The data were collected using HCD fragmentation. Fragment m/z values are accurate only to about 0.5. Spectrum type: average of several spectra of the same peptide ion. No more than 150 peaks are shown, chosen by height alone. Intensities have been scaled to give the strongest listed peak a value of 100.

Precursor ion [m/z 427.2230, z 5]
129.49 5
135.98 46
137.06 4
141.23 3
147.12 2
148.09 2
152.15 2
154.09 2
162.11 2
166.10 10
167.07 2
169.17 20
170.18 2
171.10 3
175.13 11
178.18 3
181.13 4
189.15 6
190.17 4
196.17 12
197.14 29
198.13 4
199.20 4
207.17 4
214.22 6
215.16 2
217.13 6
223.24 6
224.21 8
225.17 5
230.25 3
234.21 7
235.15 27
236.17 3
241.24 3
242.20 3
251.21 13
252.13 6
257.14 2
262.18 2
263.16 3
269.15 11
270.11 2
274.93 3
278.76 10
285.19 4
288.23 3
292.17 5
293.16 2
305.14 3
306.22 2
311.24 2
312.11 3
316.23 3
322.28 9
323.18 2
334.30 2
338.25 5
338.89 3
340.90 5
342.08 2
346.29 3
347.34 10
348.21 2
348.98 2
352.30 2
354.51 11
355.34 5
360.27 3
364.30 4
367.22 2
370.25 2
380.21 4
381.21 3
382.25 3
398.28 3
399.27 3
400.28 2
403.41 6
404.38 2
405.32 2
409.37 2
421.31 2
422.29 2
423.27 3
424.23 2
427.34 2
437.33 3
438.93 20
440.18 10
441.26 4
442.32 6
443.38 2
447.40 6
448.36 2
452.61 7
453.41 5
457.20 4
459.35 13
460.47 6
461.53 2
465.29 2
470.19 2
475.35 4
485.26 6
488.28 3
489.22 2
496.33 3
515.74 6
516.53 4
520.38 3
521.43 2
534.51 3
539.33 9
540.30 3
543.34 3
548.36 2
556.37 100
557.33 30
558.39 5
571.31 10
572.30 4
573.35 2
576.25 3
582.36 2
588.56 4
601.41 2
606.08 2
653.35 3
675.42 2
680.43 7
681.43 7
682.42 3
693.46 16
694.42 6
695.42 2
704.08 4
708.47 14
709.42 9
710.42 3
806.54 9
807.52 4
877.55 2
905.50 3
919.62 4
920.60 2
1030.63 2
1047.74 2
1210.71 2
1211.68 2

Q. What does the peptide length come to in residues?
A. 17 residues.

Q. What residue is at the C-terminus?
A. Arginine (R)

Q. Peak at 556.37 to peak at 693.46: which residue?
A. The interval measures 137.09 and matches histidine (H), residue mass 137.06.

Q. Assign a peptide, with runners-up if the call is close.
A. QLSEMHPVYQLLHPHFR
Posterior probability: 99%
Not ruled out: none found

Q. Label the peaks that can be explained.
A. 135.98 = Y immonium, 175.13 = y(1), 214.22 = a(2), 224.21 = b(2)-H2O, 278.76 = y(4)++, 311.24 = b(3)-H2O, 322.28 = y(2), 347.34 = y(5)++, 459.35 = y(3), 539.33 = y(4)-NH3, 540.30 = y(4)-NH3 isotope, 556.37 = y(4), 557.33 = y(4) isotope, 571.31 = b(5)-H2O, 693.46 = y(5), 694.42 = y(5) isotope, 708.47 = b(6)-H2O, 806.54 = y(6), 807.52 = y(6) isotope, 919.62 = y(7), 920.60 = y(7) isotope, 1210.71 = y(9), 1211.68 = y(9) isotope

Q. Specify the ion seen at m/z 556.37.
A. What appears at m/z 556.37 is y(4), namely the last 4 residues (PHFR), charge 1+.